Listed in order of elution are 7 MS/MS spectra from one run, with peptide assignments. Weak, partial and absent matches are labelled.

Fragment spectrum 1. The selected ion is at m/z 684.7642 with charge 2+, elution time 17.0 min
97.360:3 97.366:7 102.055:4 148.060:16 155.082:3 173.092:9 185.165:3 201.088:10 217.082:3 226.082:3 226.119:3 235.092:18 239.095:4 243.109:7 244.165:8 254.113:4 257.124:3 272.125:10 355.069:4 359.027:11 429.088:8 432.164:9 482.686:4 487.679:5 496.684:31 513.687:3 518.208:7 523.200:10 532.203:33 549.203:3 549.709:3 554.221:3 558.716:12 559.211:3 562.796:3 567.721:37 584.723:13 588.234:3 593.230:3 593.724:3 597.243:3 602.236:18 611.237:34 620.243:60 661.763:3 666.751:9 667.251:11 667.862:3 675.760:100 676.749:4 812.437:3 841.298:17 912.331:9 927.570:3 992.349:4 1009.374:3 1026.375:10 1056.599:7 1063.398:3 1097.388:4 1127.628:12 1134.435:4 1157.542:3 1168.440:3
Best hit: EAAANAPAEEAASE with a calcium ion in place of two protons (+37.947 Da); the site is not settled (90%)
Measured neutral mass: 1367.514 Da
Fragment annotation:
97.360 3 none
97.366 7 none
102.055 4 a(1)+
148.060 16 y(1)+
155.082 3 none
173.092 9 a(2)+
185.165 3 none
201.088 10 b(2)+
217.082 3 y(2)-H2O+
226.082 3 none
226.119 3 none
235.092 18 y(2)+
239.095 4 none
243.109 7 none
244.165 8 none
254.113 4 b(3)-H2O+
257.124 3 int(AAN)
272.125 10 b(3)+
355.069 4 none
359.027 11 none
429.088 8 none
432.164 9 none
482.686 4 none
487.679 5 none
496.684 31 none
513.687 3 none
518.208 7 none
523.200 10 none
532.203 33 none
549.203 3 none
549.709 3 none
554.221 3 none
558.716 12 none
559.211 3 none
562.796 3 none
567.721 37 none
584.723 13 none
588.234 3 none
593.230 3 none
593.724 3 none
597.243 3 none
602.236 18 none
611.237 34 none
620.243 60 none
661.763 3 none
666.751 9 none
667.251 11 none
667.862 3 none
675.760 100 p-H2O++
676.749 4 none
812.437 3 none
841.298 17 y(8)+
912.331 9 y(9)+
927.570 3 none
992.349 4 b(10)+
1009.374 3 none
1026.375 10 y(10)+
1056.599 7 none
1063.398 3 b(11)+
1097.388 4 y(11)+
1127.628 12 none
1134.435 4 b(12)+
1157.542 3 none
1168.440 3 y(12)+

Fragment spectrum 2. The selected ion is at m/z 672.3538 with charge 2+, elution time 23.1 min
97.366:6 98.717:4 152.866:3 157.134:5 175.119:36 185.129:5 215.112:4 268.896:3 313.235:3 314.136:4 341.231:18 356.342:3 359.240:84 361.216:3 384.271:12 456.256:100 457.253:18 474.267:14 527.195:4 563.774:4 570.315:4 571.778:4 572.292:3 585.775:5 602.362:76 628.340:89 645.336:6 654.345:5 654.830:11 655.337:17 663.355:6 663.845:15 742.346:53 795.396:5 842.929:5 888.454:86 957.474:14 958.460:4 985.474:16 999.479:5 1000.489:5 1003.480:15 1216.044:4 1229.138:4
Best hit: AIRDGGGN(deam)GSIIGR (85%)
Mass error: -1.7 ppm; Cleavages seen: 6 of 13; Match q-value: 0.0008; Measured neutral mass: 1342.693 Da
Fragment annotation:
97.366 6 none
98.717 4 none
152.866 3 none
157.134 5 a(2)+
175.119 36 y(1)+
185.129 5 b(2)+
215.112 4 y(2)-NH3+
268.896 3 none
313.235 3 a(3)+
314.136 4 none
341.231 18 b(3)+
356.342 3 none
359.240 84 none
361.216 3 none
384.271 12 none
456.256 100 b(4)+
457.253 18 none
474.267 14 none
527.195 4 none
563.774 4 none
570.315 4 none
571.778 4 y(12)-NH3++
572.292 3 none
585.775 5 none
602.362 76 y(6)+
628.340 89 none
645.336 6 none
654.345 5 none
654.830 11 none
655.337 17 none
663.355 6 p-H2O++
663.845 15 p-NH3++
742.346 53 b(8)+
795.396 5 none
842.929 5 none
888.454 86 y(10)+
957.474 14 none
958.460 4 none
985.474 16 y(11)-H2O+
999.479 5 b(11)+
1000.489 5 b(11)+ isotope
1003.480 15 y(11)+
1216.044 4 none
1229.138 4 none

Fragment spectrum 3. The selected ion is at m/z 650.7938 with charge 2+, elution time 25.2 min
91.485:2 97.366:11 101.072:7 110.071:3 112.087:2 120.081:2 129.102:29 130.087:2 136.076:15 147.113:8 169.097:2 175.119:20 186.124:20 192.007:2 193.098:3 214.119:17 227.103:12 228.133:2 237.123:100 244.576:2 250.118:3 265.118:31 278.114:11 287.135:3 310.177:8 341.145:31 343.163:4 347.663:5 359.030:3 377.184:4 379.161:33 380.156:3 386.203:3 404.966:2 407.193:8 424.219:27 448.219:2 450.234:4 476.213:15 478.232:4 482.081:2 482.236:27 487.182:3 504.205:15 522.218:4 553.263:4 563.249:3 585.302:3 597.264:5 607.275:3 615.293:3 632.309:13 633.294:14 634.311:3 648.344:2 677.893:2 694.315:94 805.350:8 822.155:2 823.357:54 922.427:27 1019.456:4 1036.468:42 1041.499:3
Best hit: TYNVEPDGSYR (99%)
Mass error: -0.1 ppm; Cleavages seen: 7 of 10; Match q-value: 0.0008; Measured neutral mass: 1299.573 Da
Fragment annotation:
91.485 2 none
97.366 11 none
101.072 7 none
110.071 3 none
112.087 2 imm. R-NH3
120.081 2 none
129.102 29 none
130.087 2 none
136.076 15 imm. Y
147.113 8 none
169.097 2 none
175.119 20 y(1)+
186.124 20 int(NV-CO)
192.007 2 none
193.098 3 none
214.119 17 int(NV)
227.103 12 int(EP)
228.133 2 none
237.123 100 a(2)+
244.576 2 none
250.118 3 int(YN-CO)
265.118 31 b(2)+
278.114 11 int(YN)
287.135 3 none
310.177 8 none
341.145 31 none
343.163 4 int(NVE)
347.663 5 y(6)++
359.030 3 none
377.184 4 int(YNV)
379.161 33 b(3)+
380.156 3 none
386.203 3 none
404.966 2 none
407.193 8 none
424.219 27 none
448.219 2 none
450.234 4 a(4)+
476.213 15 none
478.232 4 b(4)+
482.081 2 none
482.236 27 y(4)+
487.182 3 none
504.205 15 none
522.218 4 none
553.263 4 none
563.249 3 none
585.302 3 none
597.264 5 y(5)+
607.275 3 b(5)+
615.293 3 none
632.309 13 none
633.294 14 none
634.311 3 none
648.344 2 none
677.893 2 none
694.315 94 y(6)+
805.350 8 y(7)-H2O+
822.155 2 none
823.357 54 y(7)+
922.427 27 y(8)+
1019.456 4 none
1036.468 42 y(9)+
1041.499 3 none

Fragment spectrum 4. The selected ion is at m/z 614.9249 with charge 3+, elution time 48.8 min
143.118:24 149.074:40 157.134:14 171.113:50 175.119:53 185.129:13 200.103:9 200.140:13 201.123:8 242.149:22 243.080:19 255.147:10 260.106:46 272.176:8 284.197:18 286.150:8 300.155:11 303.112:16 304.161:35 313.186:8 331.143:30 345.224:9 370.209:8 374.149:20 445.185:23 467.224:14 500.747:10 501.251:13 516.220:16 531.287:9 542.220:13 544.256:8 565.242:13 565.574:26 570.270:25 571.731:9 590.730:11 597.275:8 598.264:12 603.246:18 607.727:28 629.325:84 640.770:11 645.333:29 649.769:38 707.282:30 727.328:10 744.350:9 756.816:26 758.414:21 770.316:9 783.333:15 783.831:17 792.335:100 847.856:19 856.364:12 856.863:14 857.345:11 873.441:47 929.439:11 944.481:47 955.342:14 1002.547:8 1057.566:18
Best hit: MQAVDTNPGFDPVEER with a calcium ion in place of two protons (+37.947 Da); the site is not settled (90%)
Measured neutral mass: 1841.753 Da
Fragment annotation:
143.118 24 int(AV-CO)
149.074 40 none
157.134 14 none
171.113 50 int(AV)
175.119 53 y(1)+
185.129 13 none
200.103 9 int(QA)
200.140 13 none
201.123 8 none
242.149 22 none
243.080 19 b(2)-NH3+
255.147 10 none
260.106 46 b(2)+
272.176 8 none
284.197 18 none
286.150 8 y(2)-H2O+
300.155 11 none
303.112 16 none
304.161 35 y(2)+
313.186 8 none
331.143 30 b(3)+
345.224 9 none
370.209 8 none
374.149 20 none
445.185 23 none
467.224 14 none
500.747 10 none
501.251 13 none
516.220 16 none
531.287 9 none
542.220 13 y(9)++
544.256 8 none
565.242 13 none
565.574 26 none
570.270 25 none
571.731 9 none
590.730 11 y(10)-NH3++
597.275 8 none
598.264 12 none
603.246 18 none
607.727 28 none
629.325 84 y(5)+
640.770 11 y(11)-H2O++
645.333 29 none
649.769 38 y(11)++
707.282 30 y(12)++
727.328 10 none
744.350 9 none
756.816 26 y(13)++
758.414 21 none
770.316 9 none
783.333 15 y(14)-H2O++
783.831 17 y(14)-H2O++ isotope
792.335 100 y(14)++
847.856 19 y(15)-NH3++
856.364 12 y(15)++
856.863 14 y(15)++ isotope
857.345 11 none
873.441 47 none
929.439 11 none
944.481 47 none
955.342 14 none
1002.547 8 none
1057.566 18 none

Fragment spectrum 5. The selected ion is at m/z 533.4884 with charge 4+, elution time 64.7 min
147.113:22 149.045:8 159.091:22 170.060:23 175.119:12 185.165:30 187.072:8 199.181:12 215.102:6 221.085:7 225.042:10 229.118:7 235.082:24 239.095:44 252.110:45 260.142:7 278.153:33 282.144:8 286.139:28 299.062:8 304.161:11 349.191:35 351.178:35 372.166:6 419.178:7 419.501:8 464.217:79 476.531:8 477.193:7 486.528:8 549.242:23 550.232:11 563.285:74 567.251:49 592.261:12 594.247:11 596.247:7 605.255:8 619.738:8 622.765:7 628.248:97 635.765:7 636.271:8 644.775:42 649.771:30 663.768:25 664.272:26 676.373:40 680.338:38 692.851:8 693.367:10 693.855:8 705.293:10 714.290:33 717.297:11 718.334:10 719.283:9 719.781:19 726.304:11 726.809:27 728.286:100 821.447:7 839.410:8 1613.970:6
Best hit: NHVSEIYTASDAEIVDAMK with a calcium ion in place of two protons (+37.947 Da); the site is not settled (90%)
Measured neutral mass: 2129.924 Da
Fragment annotation:
147.113 22 y(1)+
149.045 8 none
159.091 22 none
170.060 23 none
175.119 12 none
185.165 30 none
187.072 8 int(DA)
199.181 12 none
215.102 6 int(VD)
221.085 7 none
225.042 10 none
229.118 7 none
235.082 24 b(2)-NH3+
239.095 44 none
252.110 45 b(2)+
260.142 7 y(2)-H2O+
278.153 33 y(2)+
282.144 8 y(5)++
286.139 28 int(VDA)
299.062 8 none
304.161 11 none
349.191 35 y(3)+
351.178 35 b(3)+
372.166 6 none
419.178 7 none
419.501 8 none
464.217 79 y(4)+
476.531 8 none
477.193 7 none
486.528 8 none
549.242 23 b(5)-H2O+
550.232 11 b(5)-NH3+
563.285 74 y(5)+
567.251 49 b(5)+
592.261 12 none
594.247 11 y(11)++
596.247 7 none
605.255 8 none
619.738 8 b(11)-NH3++
622.765 7 none
628.248 97 b(11)++
635.765 7 y(12)-H2O++
636.271 8 y(12)-H2O++ isotope
644.775 42 y(12)++
649.771 30 none
663.768 25 b(12)++
664.272 26 b(12)++ isotope
676.373 40 y(6)+
680.338 38 b(6)+
692.851 8 none
693.367 10 none
693.855 8 none
705.293 10 none
714.290 33 none
717.297 11 y(13)-H2O++
718.334 10 none
719.283 9 b(13)-H2O++
719.781 19 b(13)-NH3++
726.304 11 y(13)++
726.809 27 none
728.286 100 b(13)++
821.447 7 none
839.410 8 none
1613.970 6 none

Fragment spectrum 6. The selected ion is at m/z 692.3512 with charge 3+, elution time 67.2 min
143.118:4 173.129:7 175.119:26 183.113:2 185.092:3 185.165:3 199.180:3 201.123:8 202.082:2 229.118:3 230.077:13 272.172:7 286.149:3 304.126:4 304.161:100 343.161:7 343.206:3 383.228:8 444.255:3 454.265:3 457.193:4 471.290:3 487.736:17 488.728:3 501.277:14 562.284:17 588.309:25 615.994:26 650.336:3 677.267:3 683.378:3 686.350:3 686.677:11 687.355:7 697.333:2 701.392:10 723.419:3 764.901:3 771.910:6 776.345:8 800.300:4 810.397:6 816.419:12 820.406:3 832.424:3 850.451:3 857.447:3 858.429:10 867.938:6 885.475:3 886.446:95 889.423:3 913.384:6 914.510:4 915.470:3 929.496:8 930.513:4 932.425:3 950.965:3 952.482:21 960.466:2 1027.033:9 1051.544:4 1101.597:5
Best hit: unassigned
Measured neutral mass: 2074.032 Da

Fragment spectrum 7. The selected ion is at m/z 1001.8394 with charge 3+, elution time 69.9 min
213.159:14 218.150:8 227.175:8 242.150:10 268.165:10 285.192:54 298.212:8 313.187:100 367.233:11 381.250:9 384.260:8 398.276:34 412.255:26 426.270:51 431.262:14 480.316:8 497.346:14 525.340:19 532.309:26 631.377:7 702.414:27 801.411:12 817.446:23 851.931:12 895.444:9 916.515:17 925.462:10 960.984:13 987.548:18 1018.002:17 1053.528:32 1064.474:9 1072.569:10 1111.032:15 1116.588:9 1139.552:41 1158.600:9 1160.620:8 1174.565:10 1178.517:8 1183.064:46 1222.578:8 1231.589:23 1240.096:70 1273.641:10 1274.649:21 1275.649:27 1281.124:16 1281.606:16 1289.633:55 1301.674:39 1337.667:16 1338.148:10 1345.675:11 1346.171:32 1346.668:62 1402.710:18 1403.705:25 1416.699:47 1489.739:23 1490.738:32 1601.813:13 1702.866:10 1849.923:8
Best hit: GAAILVNSGNANAFTGKN(deam)GQEAVDAVTGGVAK isolated at M+1 (90%)
Cleavages seen: 20 of 31; Measured neutral mass: 3002.496 Da (M+1 peak)
Fragment annotation:
213.159 14 none
218.150 8 y(2)+
227.175 8 none
242.150 10 none
268.165 10 none
285.192 54 a(4)+
298.212 8 int(AIL)
313.187 100 b(4)+
367.233 11 none
381.250 9 none
384.260 8 none
398.276 34 a(5)+
412.255 26 none
426.270 51 b(5)+
431.262 14 y(5)+
480.316 8 none
497.346 14 a(6)+
525.340 19 b(6)+
532.309 26 y(6)+
631.377 7 y(7)+
702.414 27 y(8)+
801.411 12 y(17)++
817.446 23 y(9)+
851.931 12 y(18)++
895.444 9 none
916.515 17 y(10)+
925.462 10 y(19)++
960.984 13 y(20)++
987.548 18 y(11)+
1018.002 17 y(21)++
1053.528 32 y(22)++
1064.474 9 none
1072.569 10 none
1111.032 15 none
1116.588 9 y(12)+
1139.552 41 none
1158.600 9 none
1160.620 8 none
1174.565 10 none
1178.517 8 none
1183.064 46 none
1222.578 8 none
1231.589 23 none
1240.096 70 none
1273.641 10 none
1274.649 21 none
1275.649 27 none
1281.124 16 none
1281.606 16 none
1289.633 55 none
1301.674 39 y(14)+
1337.667 16 none
1338.148 10 none
1345.675 11 y(28)++
1346.171 32 y(28)++ isotope
1346.668 62 y(28)++ 2nd isotope
1402.710 18 none
1403.705 25 none
1416.699 47 y(15)+
1489.739 23 none
1490.738 32 none
1601.813 13 y(17)+
1702.866 10 y(18)+
1849.923 8 y(19)+

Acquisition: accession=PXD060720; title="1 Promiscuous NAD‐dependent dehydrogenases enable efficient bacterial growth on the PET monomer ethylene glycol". The biological source of the sample is Paracoccus denitrificans SD1. Conditions of this sample: material: cells. Enzyme used for proteolysis: trypsin. MS2 spectra: HCD, acquired on Orbitrap Exploris 480.